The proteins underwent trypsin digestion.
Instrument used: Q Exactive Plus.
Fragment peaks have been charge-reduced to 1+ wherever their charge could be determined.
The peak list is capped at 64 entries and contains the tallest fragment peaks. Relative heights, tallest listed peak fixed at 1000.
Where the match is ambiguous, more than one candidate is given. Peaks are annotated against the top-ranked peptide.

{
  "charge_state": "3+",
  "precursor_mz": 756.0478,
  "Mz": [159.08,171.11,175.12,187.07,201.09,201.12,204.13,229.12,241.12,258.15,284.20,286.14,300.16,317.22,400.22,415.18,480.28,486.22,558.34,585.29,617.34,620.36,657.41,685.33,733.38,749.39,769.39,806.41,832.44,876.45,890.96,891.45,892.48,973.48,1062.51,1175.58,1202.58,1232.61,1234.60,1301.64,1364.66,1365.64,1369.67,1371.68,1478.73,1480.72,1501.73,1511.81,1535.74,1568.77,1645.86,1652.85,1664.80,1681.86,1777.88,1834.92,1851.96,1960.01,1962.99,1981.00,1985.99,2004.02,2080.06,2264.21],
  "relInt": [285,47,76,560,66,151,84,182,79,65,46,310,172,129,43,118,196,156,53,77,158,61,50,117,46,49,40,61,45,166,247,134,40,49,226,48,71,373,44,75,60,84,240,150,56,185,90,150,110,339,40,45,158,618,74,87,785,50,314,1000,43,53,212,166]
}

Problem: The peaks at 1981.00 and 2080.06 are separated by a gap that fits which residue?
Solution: gap=99.06; residue=valine (V); residue mass=99.07

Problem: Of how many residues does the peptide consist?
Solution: Peptide length = 21 residues.

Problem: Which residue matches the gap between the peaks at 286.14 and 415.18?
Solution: Observed 129.04, residue mass 129.04, matched to glutamate (E).

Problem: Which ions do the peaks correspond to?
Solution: 204.13 is y2 +GK; 317.22 is y3 +L; 480.28 is y4 +Y; 617.34 is y5 +H; 876.45 is y7 +C(cam)V; 1062.51 is y9 +AD; 1175.58 is y10 +L; 1232.61 is y11 +G; 1369.67 is y12 +H; 1568.77 is y14 +AQ; 1681.86 is y15 +L; 890.96 is y16²⁺ +V; 1851.96 is y17 +A; 1981.00 is y18 +E; 2080.06 is y19 +V; 187.07 is b2 +DA; 286.14 is b3 +V; 415.18 is b4 +E; 486.22 is b5 +A; 585.29 is b6 +V; 1480.72 is y13-NH3; 1834.92 is y17-NH3; 1962.99 is y18-H2O; 159.08 is a2; 258.15 is a3; 171.11 is int(AV); 201.09 is int(EA); 201.12 is int(VE-CO); 229.12 is int(VE); 284.20 is int(AVL); 300.16 is int(AVE)

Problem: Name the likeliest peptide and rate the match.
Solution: DAVEAVLAQHGLADC(cam)VHYLGK - very strong

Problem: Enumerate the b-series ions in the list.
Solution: b2, b3, b4, b5 and b6.

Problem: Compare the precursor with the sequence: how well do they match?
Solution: Compared with the calculated m/z (756.0477), the error amounts to +0.2 ppm.

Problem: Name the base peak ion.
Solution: m/z 1981.00 = y18; the last 18 residues (EAVLAQHGLADCVHYLGK), charge 1+.